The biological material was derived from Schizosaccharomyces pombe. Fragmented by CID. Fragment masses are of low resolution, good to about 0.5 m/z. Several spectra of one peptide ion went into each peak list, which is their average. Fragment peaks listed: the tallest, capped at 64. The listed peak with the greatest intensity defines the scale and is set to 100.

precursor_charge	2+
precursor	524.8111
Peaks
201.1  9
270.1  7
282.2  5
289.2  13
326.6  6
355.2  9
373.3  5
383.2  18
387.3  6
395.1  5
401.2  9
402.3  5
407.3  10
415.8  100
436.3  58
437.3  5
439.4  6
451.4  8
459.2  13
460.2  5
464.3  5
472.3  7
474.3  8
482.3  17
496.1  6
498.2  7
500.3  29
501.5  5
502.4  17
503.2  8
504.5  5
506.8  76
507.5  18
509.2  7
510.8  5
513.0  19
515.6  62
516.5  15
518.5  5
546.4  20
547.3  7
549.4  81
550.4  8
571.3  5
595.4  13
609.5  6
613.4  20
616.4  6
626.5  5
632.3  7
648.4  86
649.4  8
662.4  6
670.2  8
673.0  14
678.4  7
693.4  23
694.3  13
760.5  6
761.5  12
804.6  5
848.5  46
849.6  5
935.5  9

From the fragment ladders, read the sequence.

Precursor record: m/z 524.8111 | charge 2+ | neutral mass 1047.608 Da.

Starting from water plus a proton (19.018), the y series reads from the C-terminus:
y2 289.2: +270.2 = maybe N + R; order not shown
y3 436.3: +147.1 = F
y4 549.4: +113.1 = L/I
y5 648.4: +99.0 = V
y6 761.5: +113.1 = L/I
y7 848.5: +87.0 = S
y8 935.5: +87.0 = S
Last y ion to whole peptide (MH+): 113.1 = L/I

b ions in order from the N-terminus, measured from a proton (1.007):
b2 201.1: +200.1 = maybe A + E, or C + P, or L/I + S, or T + V; order not shown
b4 401.2: +200.1 = maybe A + E, or C + P, or L/I + S, or T + V; order not shown
b5 500.3: +99.1 = V
b6 613.4: +113.1 = L/I
b7 760.5: +147.1 = F
Subtracting water and the last b ion from MH+: 270.1 = maybe N + R; order not shown

From these steps alone: LSSLVLF<270.2>. Each L may be isoleucine.

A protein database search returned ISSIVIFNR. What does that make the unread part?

270.2 = NR (calculated 270.144)
The whole peptide comes to 1047.608 Da, against 1047.608 measured.

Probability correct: 99%
Assignments: 289.2: y(2), 436.3: y(3), 549.4: y(4), 648.4: y(5), 761.5: y(6), 848.5: y(7), 935.5: y(8), 201.1: b(2), 401.2: b(4), 500.3: b(5), 613.4: b(6), 760.5: b(7), 415.8: y(7)-18^2, 270.1: b(3)-18, 383.2: b(4)-18, 482.3: b(5)-18, 595.4: b(6)-18, 373.3: a(4), 472.3: a(5), 515.6: parent-18^2, 437.3: y(3)+i, 550.4: y(4)+i, 649.4: y(5)+i, 849.6: y(7)+i